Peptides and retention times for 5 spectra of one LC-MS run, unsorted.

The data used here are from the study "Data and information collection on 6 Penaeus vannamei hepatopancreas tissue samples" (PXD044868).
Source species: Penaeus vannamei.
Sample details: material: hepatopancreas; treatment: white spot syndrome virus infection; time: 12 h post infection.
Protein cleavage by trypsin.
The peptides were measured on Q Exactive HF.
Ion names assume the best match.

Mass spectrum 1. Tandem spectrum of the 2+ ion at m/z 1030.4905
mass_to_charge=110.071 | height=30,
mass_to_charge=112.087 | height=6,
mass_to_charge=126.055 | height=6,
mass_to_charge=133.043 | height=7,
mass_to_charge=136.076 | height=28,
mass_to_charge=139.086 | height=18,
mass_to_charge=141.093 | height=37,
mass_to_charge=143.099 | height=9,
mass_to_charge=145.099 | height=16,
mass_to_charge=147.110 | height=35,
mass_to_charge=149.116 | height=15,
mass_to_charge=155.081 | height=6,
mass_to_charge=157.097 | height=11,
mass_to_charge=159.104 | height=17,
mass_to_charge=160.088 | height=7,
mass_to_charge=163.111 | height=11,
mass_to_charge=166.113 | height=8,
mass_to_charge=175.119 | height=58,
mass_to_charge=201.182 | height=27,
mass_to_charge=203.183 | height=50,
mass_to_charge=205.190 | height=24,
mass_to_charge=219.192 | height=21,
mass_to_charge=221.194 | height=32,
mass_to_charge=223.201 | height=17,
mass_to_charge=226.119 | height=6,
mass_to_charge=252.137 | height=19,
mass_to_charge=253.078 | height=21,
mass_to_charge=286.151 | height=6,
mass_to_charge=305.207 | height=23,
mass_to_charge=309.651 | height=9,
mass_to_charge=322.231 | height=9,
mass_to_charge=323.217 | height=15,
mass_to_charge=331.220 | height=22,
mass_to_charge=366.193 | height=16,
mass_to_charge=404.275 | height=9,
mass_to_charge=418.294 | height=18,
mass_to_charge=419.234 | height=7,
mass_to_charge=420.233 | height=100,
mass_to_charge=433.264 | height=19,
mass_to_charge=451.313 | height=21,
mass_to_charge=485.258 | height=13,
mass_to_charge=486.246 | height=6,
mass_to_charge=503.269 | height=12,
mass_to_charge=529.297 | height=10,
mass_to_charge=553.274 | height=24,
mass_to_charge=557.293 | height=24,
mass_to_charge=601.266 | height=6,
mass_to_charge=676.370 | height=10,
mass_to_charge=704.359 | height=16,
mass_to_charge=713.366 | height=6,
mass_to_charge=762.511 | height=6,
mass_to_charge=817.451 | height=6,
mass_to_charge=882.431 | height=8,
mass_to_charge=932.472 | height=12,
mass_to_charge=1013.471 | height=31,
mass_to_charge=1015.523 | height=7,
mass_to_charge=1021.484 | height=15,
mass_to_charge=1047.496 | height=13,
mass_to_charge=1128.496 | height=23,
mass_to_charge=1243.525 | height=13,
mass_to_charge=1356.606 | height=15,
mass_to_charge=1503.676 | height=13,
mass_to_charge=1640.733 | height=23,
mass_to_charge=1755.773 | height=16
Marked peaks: 110.071 = immonium H, 112.087 = immonium R-NH3, 136.076 = immonium Y, 175.119 = y1, 286.151 = y2-NH3, 420.233 = b1, 529.297 = a2, 557.293 = b2, 676.370 = a3, 704.359 = b3, 817.451 = b4, 932.472 = b5, 1013.471 = y8, 1021.484 = p-H2O++, 1047.496 = b6, 1128.496 = y9, 1243.525 = y10, 1356.606 = y11, 1503.676 = y12, 1640.733 = y13
Likeliest peptide: (+304.21)-DHFLDDM(+15.99)SLEAYQR [99%]
RT: 44.1 min

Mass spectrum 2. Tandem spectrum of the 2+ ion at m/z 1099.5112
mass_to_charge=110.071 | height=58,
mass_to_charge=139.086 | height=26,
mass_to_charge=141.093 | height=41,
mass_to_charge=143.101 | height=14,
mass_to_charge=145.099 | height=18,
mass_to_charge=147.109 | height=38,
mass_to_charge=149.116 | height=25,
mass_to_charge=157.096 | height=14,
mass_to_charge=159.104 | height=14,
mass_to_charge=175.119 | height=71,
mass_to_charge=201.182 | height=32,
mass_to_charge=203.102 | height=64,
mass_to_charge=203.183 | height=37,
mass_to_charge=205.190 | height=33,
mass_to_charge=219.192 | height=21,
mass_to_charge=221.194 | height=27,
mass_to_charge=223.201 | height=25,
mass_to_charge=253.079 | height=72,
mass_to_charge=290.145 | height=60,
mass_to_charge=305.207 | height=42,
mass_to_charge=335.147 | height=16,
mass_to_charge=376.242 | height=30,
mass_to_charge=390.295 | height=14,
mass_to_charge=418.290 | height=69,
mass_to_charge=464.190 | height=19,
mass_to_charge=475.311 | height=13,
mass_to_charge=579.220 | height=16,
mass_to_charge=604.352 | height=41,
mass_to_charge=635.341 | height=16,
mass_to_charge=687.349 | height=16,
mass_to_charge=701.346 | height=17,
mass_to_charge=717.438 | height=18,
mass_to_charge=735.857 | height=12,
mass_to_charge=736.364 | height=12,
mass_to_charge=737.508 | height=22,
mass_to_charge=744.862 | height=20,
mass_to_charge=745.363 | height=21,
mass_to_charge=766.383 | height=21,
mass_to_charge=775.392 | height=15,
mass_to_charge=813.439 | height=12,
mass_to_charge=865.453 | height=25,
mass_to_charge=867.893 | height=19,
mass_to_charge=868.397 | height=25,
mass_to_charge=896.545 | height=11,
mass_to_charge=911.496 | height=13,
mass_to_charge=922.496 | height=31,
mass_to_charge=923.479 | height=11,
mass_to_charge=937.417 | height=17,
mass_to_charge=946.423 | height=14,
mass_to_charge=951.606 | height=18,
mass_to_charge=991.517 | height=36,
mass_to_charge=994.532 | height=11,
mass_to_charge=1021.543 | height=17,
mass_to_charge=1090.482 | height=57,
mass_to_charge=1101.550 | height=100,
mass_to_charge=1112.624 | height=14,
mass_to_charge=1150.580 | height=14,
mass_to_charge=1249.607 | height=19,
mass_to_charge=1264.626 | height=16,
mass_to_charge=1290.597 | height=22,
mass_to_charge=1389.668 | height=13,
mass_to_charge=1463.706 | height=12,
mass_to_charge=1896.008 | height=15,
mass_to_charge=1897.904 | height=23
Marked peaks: 110.071 = immonium H, 390.295 = a1, 418.290 = b1, 475.311 = b2, 635.341 = b3, 701.346 = b11++, 735.857 = b12-H2O++, 736.364 = b12-H2O++ 13C, 744.862 = b12++, 745.363 = b12++ 13C, 766.383 = b4, 865.453 = b5, 867.893 = b14++, 868.397 = b14++ 13C, 1021.543 = b7, 1150.580 = b8, 1264.626 = b10
Likeliest peptide: (+304.21)-IGC(+57.02)MVGVEGGHSMDSSLGT [99%]
RT: 43.9 min

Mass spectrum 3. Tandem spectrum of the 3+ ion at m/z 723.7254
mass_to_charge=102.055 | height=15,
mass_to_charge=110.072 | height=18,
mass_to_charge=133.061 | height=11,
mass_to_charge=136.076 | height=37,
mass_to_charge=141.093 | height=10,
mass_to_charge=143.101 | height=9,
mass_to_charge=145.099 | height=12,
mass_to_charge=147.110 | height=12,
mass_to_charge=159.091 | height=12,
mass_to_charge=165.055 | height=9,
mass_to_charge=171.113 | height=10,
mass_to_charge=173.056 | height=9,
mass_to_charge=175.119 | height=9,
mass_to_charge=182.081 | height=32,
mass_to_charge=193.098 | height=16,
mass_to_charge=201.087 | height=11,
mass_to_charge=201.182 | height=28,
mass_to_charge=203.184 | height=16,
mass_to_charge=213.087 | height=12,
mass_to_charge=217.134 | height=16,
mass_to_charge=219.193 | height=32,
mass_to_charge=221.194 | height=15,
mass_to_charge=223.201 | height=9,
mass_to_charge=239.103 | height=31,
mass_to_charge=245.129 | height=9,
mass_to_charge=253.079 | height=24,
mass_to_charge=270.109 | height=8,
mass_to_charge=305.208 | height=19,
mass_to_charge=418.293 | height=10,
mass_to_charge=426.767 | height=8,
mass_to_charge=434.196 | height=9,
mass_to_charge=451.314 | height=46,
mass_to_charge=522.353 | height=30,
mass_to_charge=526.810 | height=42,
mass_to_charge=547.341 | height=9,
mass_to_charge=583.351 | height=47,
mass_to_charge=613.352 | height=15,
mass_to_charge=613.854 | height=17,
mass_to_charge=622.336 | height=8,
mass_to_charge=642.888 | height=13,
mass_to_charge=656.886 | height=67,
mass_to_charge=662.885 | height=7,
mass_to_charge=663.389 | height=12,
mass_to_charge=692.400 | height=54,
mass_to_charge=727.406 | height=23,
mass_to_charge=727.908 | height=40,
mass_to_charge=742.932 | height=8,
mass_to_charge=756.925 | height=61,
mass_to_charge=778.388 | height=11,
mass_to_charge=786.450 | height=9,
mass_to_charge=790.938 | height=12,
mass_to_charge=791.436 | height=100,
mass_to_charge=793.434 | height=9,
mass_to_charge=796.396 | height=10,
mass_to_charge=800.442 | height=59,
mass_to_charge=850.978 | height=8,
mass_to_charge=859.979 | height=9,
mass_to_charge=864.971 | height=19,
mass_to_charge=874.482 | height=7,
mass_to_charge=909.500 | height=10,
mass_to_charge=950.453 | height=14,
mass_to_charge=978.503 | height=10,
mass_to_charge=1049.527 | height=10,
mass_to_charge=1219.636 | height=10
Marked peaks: 102.055 = immonium E, 136.076 = immonium Y, 171.113 = int. IG, 182.081 = y1, 201.087 = int. AE, 239.103 = y2, 526.810 = b4++, 583.351 = b5++, 656.886 = b6++, 692.400 = b7++, 756.925 = b8++, 791.436 = b9-H2O++, 800.442 = b9++, 864.971 = b10-H2O++, 909.500 = b11++
Likeliest peptide: (+304.21)-K(+304.21)AEDLFAESFAIGY [99%]
RT: 54.5 min

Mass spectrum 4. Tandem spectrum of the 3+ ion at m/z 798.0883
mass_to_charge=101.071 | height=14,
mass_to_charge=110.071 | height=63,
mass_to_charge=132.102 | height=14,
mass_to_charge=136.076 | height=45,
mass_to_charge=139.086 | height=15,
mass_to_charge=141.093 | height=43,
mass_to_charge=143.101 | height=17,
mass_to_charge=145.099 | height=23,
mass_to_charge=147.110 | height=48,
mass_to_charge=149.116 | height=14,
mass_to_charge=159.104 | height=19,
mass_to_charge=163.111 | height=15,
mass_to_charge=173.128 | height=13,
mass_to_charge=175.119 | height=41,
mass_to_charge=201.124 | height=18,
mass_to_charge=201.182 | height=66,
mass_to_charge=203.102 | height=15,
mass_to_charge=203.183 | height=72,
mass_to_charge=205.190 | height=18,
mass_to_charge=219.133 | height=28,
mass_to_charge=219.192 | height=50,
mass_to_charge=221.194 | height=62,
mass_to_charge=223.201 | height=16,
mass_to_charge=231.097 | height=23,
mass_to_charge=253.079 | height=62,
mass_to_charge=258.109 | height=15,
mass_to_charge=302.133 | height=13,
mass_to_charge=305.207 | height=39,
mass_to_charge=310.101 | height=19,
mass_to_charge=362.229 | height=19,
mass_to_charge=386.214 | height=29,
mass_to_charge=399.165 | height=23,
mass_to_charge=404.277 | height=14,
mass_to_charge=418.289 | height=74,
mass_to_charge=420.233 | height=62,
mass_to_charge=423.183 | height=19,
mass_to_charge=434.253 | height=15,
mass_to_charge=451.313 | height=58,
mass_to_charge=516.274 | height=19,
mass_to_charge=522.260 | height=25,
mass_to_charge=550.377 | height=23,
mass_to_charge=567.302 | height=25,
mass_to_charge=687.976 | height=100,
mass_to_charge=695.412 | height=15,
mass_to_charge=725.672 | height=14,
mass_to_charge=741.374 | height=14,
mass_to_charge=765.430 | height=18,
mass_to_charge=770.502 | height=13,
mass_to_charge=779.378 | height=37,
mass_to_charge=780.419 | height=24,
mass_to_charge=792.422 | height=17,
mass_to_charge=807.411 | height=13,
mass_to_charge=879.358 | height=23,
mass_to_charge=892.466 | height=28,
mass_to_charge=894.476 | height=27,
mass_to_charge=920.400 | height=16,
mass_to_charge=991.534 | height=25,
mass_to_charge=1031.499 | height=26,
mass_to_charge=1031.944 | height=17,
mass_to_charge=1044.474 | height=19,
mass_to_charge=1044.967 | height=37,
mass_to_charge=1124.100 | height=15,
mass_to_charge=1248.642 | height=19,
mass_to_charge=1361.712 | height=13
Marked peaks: 101.071 = immonium Q, 110.071 = immonium H, 305.207 = cleaved tag, 420.233 = b1, 451.313 = y1, 516.274 = y6++, 550.377 = y2, 567.302 = b2, 741.374 = b10-NH3++, 779.378 = b4, 780.419 = y4, 792.422 = p-NH3+++, 892.466 = b5, 894.476 = y5, 991.534 = b6, 1248.642 = b8, 1361.712 = b9
Likeliest peptide: (+304.21)-DFPDLVQELHNDDVK(+304.21) [99%]
RT: 48.2 min

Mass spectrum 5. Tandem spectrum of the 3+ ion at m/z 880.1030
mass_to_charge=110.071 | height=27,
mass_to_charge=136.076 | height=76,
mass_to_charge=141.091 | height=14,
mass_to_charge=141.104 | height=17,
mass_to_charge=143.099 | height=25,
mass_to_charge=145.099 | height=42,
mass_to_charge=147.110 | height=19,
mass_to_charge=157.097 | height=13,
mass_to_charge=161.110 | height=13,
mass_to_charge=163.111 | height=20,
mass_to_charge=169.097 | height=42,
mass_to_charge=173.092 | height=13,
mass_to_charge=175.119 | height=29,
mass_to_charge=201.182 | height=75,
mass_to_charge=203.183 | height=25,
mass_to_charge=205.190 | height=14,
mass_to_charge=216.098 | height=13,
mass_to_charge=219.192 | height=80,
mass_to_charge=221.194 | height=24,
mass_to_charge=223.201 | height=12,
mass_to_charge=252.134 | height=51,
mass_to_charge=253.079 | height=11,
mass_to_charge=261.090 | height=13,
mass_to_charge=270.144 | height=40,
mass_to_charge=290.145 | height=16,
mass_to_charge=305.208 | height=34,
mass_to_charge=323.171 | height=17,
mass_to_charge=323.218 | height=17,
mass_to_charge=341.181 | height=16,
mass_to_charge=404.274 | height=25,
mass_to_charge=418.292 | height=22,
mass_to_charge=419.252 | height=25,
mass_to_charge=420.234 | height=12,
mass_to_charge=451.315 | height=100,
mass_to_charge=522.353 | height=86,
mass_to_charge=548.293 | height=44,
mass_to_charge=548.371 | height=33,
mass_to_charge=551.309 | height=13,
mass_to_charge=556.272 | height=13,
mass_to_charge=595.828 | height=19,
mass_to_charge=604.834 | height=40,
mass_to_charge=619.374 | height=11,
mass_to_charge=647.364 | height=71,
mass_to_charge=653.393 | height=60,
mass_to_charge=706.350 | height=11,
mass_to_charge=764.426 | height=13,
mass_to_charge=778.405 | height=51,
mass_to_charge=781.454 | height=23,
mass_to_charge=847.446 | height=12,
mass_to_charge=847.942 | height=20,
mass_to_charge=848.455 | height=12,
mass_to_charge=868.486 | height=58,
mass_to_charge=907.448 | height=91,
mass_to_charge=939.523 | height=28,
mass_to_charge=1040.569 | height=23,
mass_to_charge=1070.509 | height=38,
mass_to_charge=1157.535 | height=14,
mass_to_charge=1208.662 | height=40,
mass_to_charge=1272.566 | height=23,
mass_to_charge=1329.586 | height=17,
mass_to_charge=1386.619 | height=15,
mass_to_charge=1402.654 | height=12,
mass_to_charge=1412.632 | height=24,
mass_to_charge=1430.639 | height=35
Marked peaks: 136.076 = immonium Y, 169.097 = int. PA, 173.092 = int. AT, 216.098 = int. SQ, 252.134 = int. TPA-H2O, 261.090 = int. ME, 270.144 = int. TPA, 341.181 = int. PATA, 419.252 = b1, 451.315 = y1, 522.353 = y2, 548.293 = b2, 556.272 = int. PATASQ, 595.828 = y9-H2O++, 604.834 = y9++, 619.374 = a3, 647.364 = b3, 653.393 = y3, 764.426 = y4-NH3, 778.405 = b4, 781.454 = y4, 868.486 = y5, 907.448 = b5, 939.523 = y6, 1040.569 = y7, 1070.509 = b6, 1157.535 = b7, 1208.662 = y9, 1272.566 = b8, 1329.586 = b9, 1412.632 = b10-H2O, 1430.639 = b10
Likeliest peptide: (+304.21)-NEVMEYSDGTPATASQMAK(+304.21) [99%]
RT: 35.0 min